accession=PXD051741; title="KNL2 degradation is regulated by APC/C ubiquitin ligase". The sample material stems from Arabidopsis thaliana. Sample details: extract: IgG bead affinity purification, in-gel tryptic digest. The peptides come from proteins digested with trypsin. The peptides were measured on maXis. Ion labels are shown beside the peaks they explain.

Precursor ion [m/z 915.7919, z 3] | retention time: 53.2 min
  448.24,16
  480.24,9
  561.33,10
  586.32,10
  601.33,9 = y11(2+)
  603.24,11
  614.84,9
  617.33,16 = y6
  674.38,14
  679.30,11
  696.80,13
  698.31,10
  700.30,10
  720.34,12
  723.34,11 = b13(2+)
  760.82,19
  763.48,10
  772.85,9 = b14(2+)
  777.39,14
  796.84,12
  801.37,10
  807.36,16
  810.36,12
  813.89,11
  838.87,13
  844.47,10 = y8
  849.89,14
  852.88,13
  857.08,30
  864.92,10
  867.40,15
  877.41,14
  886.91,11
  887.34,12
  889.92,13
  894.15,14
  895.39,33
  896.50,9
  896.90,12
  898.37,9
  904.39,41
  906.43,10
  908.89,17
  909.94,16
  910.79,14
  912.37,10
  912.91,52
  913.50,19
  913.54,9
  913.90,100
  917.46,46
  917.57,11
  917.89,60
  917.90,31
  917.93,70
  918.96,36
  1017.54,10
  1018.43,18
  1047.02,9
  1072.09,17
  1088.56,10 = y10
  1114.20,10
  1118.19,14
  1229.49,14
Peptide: NQLMESLKAEGEDVIEDVKPTGQSK (uncertain, 60%)
Precursor neutral mass: 2744.354 Da